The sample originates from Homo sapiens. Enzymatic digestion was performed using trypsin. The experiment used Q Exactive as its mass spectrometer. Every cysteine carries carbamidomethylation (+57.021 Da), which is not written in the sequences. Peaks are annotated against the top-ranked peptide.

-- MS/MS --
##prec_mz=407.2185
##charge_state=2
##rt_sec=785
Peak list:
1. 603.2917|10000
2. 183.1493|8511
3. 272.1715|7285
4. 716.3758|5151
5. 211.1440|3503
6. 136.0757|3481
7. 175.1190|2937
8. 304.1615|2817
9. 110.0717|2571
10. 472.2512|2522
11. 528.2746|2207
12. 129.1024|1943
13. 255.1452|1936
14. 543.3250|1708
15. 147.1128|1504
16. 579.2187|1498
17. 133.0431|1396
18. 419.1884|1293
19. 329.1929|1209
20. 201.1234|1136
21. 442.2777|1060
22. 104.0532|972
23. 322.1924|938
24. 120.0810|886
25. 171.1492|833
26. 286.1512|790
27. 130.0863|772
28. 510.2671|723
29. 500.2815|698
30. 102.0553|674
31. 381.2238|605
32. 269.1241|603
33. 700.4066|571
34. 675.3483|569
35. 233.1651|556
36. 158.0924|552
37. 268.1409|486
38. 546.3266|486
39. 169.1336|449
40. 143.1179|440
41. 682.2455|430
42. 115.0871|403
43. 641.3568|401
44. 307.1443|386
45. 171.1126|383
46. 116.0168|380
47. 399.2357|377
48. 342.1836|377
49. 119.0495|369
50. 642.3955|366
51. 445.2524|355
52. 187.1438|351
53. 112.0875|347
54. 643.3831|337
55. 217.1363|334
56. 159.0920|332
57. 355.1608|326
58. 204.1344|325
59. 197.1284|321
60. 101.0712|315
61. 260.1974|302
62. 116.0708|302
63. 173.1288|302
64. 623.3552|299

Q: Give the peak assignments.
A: 102.0553: Imm-E | 104.0532: Imm-M | 112.0875: Imm-R-NH3 | 158.0924: y1-NH3 | 175.1190: y1 | 183.1493: a2 | 211.1440: b2 | 255.1452: y2-NH3 | 272.1715: y2 | 342.1836: b3 | 472.2512: y4 | 603.2917: y5 | 716.3758: y6

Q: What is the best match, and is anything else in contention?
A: {"PLMAEPR": 0.95}